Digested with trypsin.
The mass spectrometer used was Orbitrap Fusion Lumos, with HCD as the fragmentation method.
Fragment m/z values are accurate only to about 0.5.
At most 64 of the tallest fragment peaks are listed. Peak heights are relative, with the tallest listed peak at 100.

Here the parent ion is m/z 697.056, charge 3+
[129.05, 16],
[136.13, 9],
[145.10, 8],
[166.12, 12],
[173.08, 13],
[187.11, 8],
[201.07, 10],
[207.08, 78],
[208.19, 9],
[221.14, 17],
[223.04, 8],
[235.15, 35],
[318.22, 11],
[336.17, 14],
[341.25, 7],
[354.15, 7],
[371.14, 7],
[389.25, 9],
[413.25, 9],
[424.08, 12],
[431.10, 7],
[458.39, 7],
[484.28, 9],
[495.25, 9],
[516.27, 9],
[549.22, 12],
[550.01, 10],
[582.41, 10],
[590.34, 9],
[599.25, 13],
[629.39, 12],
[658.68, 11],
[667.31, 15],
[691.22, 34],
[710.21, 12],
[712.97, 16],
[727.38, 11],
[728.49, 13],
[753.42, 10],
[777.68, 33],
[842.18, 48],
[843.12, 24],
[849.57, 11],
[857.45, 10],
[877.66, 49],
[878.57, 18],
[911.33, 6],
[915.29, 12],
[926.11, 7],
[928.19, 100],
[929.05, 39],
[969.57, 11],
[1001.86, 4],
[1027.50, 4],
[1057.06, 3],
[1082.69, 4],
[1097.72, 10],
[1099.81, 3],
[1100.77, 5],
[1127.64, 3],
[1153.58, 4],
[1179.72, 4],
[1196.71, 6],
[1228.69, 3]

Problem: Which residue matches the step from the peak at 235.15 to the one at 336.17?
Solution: A gap of 101.02 fits threonine (T), residue mass 101.05.

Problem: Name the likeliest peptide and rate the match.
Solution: SFTAEEDIVKLQVINLAAK
Reliability: 99%

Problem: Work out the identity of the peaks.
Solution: y1-H2O = 129.05; y3^2+ = 145.10; y2-NH3 = 201.07; a2 = 207.08; b2 = 235.15; b3-H2O = 318.22; b3 = 336.17; b4-H2O = 389.25; y5 = 516.27; y10^2+ = 549.22; y11^2+ = 599.25; y6 = 629.39; p-H2O^3+ = 691.22; y13^2+ = 712.97; y7 = 728.49; y14^2+ = 777.68; y15^2+ = 842.18; y16^2+ = 877.66; y17^2+ = 928.19; y9 = 969.57; y18^2+ = 1001.86; y10 = 1097.72; y11-NH3 = 1179.72; y11 = 1196.71

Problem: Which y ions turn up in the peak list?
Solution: y3, y5, y6, y7, y9, y10, y11, y13, y14, y15, y16, y17 and y18.

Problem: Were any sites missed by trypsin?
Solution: 1, after K10.

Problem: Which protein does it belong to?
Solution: AP-3 complex subunit beta-2 (Ap3b2, Q9JME5), residues 529 to 547.

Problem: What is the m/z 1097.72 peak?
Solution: Peak at m/z 1097.72, assigned y10: the last 10 residues (KLQVINLAAK), charge 1+.